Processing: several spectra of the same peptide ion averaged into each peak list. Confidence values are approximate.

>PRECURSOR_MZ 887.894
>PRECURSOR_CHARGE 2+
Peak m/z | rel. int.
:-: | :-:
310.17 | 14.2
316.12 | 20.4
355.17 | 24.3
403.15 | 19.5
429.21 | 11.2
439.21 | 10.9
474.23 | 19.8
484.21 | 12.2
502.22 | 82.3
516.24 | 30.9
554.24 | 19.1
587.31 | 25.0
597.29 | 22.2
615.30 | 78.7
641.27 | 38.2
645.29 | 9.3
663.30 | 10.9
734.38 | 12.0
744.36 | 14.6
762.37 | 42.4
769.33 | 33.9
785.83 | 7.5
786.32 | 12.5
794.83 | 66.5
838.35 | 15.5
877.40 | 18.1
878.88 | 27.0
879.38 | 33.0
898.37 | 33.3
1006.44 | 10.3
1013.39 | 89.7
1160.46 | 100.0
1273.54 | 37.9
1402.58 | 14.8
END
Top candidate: VSWELFDEQSDEYK, 0.99
Mods: none
Calculated monoisotopic mass: 1773.7734 Da
Bond coverage: 12 of 13
Protein match: Transketolase, chloroplastic (Q7SIC9)
Position in protein: 597-610
Taxon: Zea mays
Residues whose order the peaks leave open: Y13-K14
Annotation:
310.17  y2
439.21  y3
554.24  y4
641.27  y5
769.33  y6
898.37  y7
1013.39  y8
1160.46  y9
1273.54  y10
1402.58  y11
794.83  y12^2+
838.35  y13^2+
502.22  b4
615.30  b5
762.37  b6
877.40  b7
1006.44  b8
785.83  y12-H2O^2+
786.32  y12-NH3^2+
355.17  b3-H2O
484.21  b4-H2O
597.29  b5-H2O
744.36  b6-H2O
474.23  a4
587.31  a5
734.38  a6
878.88  precursor-H2O^2+
316.12  int(WE)
403.15  int(SWE)
429.21  int(WEL)
516.24  int(SWEL)
879.38  precursor-H2O^2+ 13C

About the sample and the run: This one is from Zea mays. Fragmentation used: CID.